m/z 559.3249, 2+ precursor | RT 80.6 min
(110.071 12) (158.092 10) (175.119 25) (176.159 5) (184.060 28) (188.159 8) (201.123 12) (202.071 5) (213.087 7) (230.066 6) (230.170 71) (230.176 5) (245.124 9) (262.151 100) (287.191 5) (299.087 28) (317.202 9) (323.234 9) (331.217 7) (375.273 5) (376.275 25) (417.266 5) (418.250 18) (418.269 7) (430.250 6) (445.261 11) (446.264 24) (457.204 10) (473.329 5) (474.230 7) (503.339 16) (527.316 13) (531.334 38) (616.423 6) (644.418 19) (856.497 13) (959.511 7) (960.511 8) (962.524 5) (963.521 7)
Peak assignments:
158.092 y1-NH3
175.119 y1
201.123 int(SL)
213.087 int(PD)
230.170 tag ion
245.124 y2-NH3
262.151 y2
331.217 b1
418.250 b2
457.204 y4-NH3
474.230 y4
503.339 a3
531.334 b3
616.423 a4
644.418 b4
856.497 b6
Call: (tmt)-TSLIPDSR (99%)
Modified residues: a TMT 6/10/11-plex tag on the N-terminus | Chemical formula: C45[13C]4H85N12[15N]O16 | Monoisotopic mass: 1116.6342 Da | Stretches of unproven order: P5-D6

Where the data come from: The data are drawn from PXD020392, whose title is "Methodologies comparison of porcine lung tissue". Sample: Sus scrofa domesticus. The study compares lung proteomes of control pigs and pigs that breathed hydrogen sulfide, using this as a test case for MS2, SPS-MS3 and real-time-search MS3 acquisition of TMT-labelled peptides. All conditions are pooled in one TMT 11-plex, so each run holds a mix of control and H2S samples and differs only in acquisition method. Recorded for this sample: material: lung tissue; tmt mix: control and hydrogen sulfide inhalation lung samples; fraction: fraction 4. Enzyme: trypsin. Run on Orbitrap Fusion Lumos, fragmented with HCD.